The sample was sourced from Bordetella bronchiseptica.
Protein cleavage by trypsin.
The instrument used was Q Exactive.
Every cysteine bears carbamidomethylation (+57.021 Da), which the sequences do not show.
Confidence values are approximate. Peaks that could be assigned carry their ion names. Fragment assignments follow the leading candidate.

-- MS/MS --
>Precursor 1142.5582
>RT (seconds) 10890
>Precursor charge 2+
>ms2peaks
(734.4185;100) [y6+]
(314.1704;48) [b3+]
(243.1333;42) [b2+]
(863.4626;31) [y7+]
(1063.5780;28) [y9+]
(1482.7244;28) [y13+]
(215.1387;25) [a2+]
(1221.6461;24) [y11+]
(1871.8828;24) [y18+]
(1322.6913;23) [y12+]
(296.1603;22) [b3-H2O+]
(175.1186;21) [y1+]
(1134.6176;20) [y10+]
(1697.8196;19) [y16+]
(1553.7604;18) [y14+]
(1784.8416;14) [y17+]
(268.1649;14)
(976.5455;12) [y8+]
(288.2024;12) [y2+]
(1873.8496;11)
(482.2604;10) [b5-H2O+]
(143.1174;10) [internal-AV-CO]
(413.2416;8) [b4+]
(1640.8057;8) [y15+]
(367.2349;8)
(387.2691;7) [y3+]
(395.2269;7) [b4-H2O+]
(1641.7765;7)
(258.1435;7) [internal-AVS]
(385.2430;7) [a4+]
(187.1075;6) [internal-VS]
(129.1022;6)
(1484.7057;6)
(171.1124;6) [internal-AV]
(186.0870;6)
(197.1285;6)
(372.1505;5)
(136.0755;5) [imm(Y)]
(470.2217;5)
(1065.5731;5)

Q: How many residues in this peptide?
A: A total of 22 residues.

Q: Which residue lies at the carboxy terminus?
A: It is arginine (R).

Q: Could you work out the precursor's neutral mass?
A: M = (m/z − 1.00728) × 2 = 2283.102 Da.

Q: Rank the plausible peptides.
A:
- ELAVSSGSACTSASLEPSYVLR (prob. 99%)

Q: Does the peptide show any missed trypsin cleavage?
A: The peptide contains none.